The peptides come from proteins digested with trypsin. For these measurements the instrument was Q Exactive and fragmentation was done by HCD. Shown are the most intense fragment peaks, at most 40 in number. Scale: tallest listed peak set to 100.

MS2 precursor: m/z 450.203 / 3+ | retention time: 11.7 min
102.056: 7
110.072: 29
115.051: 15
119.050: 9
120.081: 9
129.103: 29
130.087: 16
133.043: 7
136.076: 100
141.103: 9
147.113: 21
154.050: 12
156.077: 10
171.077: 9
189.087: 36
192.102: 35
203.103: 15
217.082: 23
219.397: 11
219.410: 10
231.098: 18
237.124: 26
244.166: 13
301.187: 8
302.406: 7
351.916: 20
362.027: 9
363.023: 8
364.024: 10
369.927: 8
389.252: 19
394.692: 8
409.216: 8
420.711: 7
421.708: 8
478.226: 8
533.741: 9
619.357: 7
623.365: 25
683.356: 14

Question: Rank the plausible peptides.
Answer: YTEDGC[+57.0215]PHK[+114.0429]K
Match confidence: very high, 99%

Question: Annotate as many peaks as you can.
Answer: [(136.076, "Y immonium"), (129.103, "y1-H2O"), (110.072, "H immonium"), (237.124, "a2"), (623.365, "y4"), (147.113, "y1"), (389.252, "y2"), (130.087, "y1-NH3"), (533.741, "y8-H2O(2+)"), (478.226, "y7(2+)"), (420.711, "y6(2+)"), (133.043, "C(cam) immonium"), (102.056, "E immonium")]

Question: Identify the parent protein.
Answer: DDB1- and CUL4-associated factor 10 (DCAF10, Q5QP82), residues 285 to 294.

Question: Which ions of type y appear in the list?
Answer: y1, y2, y4, y6 and y7.